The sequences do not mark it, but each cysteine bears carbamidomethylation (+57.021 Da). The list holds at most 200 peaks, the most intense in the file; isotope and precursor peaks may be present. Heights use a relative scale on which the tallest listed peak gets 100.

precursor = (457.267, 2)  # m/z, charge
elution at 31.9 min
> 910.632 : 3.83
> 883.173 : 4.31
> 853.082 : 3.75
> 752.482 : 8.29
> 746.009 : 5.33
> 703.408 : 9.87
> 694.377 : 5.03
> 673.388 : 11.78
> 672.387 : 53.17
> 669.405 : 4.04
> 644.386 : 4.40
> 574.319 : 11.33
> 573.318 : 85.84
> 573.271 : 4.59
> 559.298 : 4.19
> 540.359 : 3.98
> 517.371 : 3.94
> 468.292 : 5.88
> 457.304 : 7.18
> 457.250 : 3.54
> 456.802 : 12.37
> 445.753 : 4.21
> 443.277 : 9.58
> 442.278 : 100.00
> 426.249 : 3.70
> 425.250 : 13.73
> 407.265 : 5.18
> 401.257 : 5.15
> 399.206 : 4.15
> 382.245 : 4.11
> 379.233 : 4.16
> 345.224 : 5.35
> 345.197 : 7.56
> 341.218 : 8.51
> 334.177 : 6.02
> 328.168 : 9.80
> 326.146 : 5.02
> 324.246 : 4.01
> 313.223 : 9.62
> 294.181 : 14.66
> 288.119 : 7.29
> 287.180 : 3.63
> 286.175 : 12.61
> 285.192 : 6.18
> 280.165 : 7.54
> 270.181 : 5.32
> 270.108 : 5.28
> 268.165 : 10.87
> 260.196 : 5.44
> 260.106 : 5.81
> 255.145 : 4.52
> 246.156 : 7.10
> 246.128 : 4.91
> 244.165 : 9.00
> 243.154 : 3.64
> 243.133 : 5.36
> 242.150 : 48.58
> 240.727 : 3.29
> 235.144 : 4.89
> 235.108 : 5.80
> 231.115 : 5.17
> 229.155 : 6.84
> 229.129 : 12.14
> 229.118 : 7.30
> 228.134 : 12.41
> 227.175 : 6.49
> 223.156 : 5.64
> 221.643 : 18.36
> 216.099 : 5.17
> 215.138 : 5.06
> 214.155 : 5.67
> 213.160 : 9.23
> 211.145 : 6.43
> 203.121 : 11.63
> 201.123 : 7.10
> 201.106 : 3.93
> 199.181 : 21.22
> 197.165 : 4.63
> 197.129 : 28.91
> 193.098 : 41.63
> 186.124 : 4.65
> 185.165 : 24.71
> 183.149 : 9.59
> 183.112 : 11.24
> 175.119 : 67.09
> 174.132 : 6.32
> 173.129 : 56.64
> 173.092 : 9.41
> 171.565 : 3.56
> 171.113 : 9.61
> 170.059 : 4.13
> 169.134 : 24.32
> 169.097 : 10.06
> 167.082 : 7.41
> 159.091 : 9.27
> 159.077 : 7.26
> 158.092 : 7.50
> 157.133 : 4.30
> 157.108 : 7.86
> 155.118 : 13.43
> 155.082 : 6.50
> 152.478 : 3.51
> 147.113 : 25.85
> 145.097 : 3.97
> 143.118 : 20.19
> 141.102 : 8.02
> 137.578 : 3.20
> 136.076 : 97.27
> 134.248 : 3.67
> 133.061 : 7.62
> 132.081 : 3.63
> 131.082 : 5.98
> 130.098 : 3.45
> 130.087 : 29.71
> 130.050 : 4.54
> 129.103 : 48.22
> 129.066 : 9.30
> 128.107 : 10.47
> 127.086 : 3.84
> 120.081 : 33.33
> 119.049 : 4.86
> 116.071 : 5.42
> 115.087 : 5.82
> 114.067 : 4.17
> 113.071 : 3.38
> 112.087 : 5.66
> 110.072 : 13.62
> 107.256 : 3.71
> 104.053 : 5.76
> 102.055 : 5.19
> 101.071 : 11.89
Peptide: AGLVMPVAR
Est. probability: 99%
PTMs: none
Formula: C40H72N12O10S
Share of listed intensity explained: 35%
Bonds covered: 7 of 8
From protein: Histone H2A (A0A1I8IR38)
Stretches of unproven order: A1-G2
Fragment assignments: 442.278 y4, 573.318 y5, 175.119 y1, 672.387 y6, 242.150 b3, 221.643 y4 2+, 425.250 y4-NH3, 229.129 y2-NH3, 101.071 a2, 673.388 y6 13C, 574.319 y5 13C, 268.165 int(PVA), 328.168 int(VMP), 313.223 a4, 443.277 y4 13C, 129.066 b2, 341.218 b4, 157.108 y1-H2O, 158.092 y1-NH3, 246.156 y2, 104.053 M immonium, 214.155 a3, 112.087 R-NH3 immonium, 345.224 y3, 270.181 int(GLV), 399.206 int(MPVA), 426.249 y4-NH3 13C, 243.154 b3 13C

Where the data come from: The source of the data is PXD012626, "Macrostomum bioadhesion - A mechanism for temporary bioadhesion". The sample is from Macrostomum lignano. Experimental condition: strain: DV1. Peptides were generated by digestion with trypsin. The instrument in this experiment was Q Exactive; ions were fragmented by HCD.